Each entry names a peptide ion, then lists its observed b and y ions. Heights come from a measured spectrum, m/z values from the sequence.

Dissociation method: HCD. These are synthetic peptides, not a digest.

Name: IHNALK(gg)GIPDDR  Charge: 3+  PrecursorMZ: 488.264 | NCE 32
175.119 140 y1
251.150 220 b2
251.616 190 y4++
290.146 340 y2
365.193 70 b3
396.230 30 b6++
405.173 80 y3
424.741 20 b7++
436.230 180 b4
457.738 20 y7++
502.226 999 y4
549.314 180 b5
549.799 10 y9++
615.310 40 y5
672.331 250 y6
675.350 20 y11++
791.452 50 b6
848.474 70 b7
914.469 20 y7

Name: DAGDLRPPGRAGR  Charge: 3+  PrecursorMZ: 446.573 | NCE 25
175.119 105 y1
187.071 526 b2
244.093 105 b3
303.178 105 y3
355.706 684 y7++
359.120 105 b4
433.757 105 y8++
490.299 473 y9++
518.270 105 b10++
547.812 105 y10++
576.323 999 y11++
582.299 53 b12++
628.305 158 b6

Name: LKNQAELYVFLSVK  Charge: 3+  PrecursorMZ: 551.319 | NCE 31
147.113 250 y1
242.186 30 b2
246.181 90 y2
333.213 280 y3
342.687 40 b6++
399.229 30 b7++
428.252 30 y7++
446.297 250 y4
484.288 30 b4
555.325 40 b5
593.366 999 y5
603.830 30 b10++
684.367 300 b6
692.434 799 y6
769.932 90 y13++
797.452 320 b7
855.497 470 y7
960.515 200 b8
968.582 170 y8
1059.583 40 b9

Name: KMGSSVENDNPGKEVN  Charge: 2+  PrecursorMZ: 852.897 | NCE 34
133.061 213 y1
232.129 98 y2
260.143 131 b2
317.164 66 b3
361.172 49 y3
404.196 49 b4
489.267 131 y4
491.228 82 b5
546.288 49 y5
590.297 262 b6
608.767 66 b12++
643.341 753 y6
672.814 66 b13++
719.339 279 b7
737.336 999 b14++
757.384 115 y7
786.870 360 b15++
833.382 115 b8
948.409 360 b9
986.454 82 y9
1062.452 852 b10
1214.565 115 y11
1216.526 279 b12
1344.621 82 b13
1445.650 82 y14

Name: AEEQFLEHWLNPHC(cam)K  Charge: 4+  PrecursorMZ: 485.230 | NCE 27
147.113 10 y1
201.087 569 b2
271.131 260 y4++
307.143 170 y2
328.153 70 y5++
330.130 40 b3
364.512 30 y8+++
407.526 40 y9+++
444.202 140 y3
445.221 130 y10+++
458.188 10 b4
477.734 90 y7++
494.243 360 y11+++
536.930 60 y12+++
541.255 490 y4
546.264 330 y8++
579.944 100 y13+++
605.257 40 b5
610.785 360 y9++
622.958 10 y14+++
655.298 180 y5
667.327 559 y10++
740.861 999 y11++
768.382 110 y6
804.891 100 y12++
954.461 120 y7
1091.520 10 y8

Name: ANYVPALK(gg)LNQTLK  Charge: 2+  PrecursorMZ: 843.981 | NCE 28
147.113 10 y1
186.087 180 b2
349.151 669 b3
361.245 10 y3
448.219 110 b4
536.330 10 y8++
603.346 40 y5
620.375 549 y10++
669.909 60 y11++
716.430 50 y6
751.440 20 y12++
958.568 60 y7
1071.652 40 y8
1142.689 30 y9
1239.742 999 y10
1338.810 30 y11

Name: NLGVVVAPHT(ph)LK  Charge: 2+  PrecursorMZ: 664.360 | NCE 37
147.113 280 y1
228.134 999 b2
260.197 50 y2
285.156 539 b3
384.224 160 b4
483.293 30 b5
675.323 300 y5
746.360 160 y6
845.428 100 y7
944.497 140 y8
1100.586 70 y10